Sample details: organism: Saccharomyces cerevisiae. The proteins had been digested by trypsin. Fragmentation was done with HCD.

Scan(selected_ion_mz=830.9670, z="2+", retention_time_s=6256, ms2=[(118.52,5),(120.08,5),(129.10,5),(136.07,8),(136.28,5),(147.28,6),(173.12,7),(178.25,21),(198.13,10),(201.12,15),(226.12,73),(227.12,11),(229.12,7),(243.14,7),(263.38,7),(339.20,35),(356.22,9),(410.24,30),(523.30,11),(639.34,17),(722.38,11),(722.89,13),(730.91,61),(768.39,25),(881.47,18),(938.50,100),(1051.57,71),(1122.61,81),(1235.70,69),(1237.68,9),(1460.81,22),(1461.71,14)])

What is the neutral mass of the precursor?
The value is 1659.919 Da, the product of (m/z − 1.00728) and 2.

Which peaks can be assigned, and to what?
639.34 y5; 768.39 y6; 881.47 y7; 938.50 y8; 1051.57 y9; 1122.61 y10; 1235.70 y11; 1460.81 y13; 730.91 y13^2+; 201.12 b2; 226.12 int(PQ); 339.20 int(PQL); 410.24 int(PQLA); 136.07 Imm-Y

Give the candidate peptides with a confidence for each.
VTPQLALGLETLYSR (prob. 99%)

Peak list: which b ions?
b2.

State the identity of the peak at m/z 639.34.
m/z 639.34 is labelled y5, which refers to the last 5 residues (TLYSR), charge 1+.

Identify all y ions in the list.
y5, y6, y7, y8, y9, y10, y11 and y13.

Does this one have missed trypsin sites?
No site was missed.